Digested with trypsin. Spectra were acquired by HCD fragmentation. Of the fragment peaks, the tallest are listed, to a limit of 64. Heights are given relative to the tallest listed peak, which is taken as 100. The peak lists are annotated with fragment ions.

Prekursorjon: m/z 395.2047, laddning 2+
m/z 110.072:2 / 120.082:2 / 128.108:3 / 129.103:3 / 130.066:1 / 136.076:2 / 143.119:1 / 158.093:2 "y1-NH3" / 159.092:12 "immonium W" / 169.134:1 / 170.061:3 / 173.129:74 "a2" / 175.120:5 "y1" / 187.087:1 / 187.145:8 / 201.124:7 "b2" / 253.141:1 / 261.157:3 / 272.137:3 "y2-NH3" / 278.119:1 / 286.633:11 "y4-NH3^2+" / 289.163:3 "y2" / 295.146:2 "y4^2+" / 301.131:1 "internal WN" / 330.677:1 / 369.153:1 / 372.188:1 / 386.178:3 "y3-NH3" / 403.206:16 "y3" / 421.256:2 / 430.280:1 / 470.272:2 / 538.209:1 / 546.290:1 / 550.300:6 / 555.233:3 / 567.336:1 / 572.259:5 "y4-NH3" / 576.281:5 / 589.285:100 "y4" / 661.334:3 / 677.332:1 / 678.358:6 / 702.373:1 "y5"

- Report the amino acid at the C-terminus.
  Arginine (R)

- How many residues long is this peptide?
  The peptide has 6 residues.

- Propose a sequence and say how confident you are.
  SIWNNR
Assignment confidence: secure